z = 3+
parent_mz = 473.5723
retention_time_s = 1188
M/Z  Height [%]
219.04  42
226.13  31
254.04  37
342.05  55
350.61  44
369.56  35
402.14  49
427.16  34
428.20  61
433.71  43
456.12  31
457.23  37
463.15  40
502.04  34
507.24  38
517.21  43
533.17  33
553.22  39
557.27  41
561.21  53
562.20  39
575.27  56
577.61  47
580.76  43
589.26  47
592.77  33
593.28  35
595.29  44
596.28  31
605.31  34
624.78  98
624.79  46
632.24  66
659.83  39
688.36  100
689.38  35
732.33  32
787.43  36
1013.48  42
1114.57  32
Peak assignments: 428.20 (y4), 575.27 (y5), 688.36 (y6), 787.43 (y7), 589.26 (y10 2+), 624.78 (y11 2+), 517.21 (b5), 632.24 (b6), 689.38 (y6 isotope)
Proposed peptide: AVAM(ox)QDVLFSHGK
Confidence: 0.99
Formula: C62H99N17O19S | Precursor error: -5.1 ppm | Share of listed intensity explained: 31% | Bonds covered: 7 of 12 | From protein: 40S small subunit ribosomal protein Eug1 (A0A7L5NZU5) | Location: 185-197 | Precursor neutral mass: 1417.695 Da | Residues whose order the peaks leave open: A1-V2, M4-Q5, S10-K13

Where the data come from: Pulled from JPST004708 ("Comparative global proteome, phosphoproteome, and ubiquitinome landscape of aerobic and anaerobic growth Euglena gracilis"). The sample was taken from Euglena gracilis. The proteins had been digested by trypsin. MS2 resolution: low (0.5 m/z tolerance).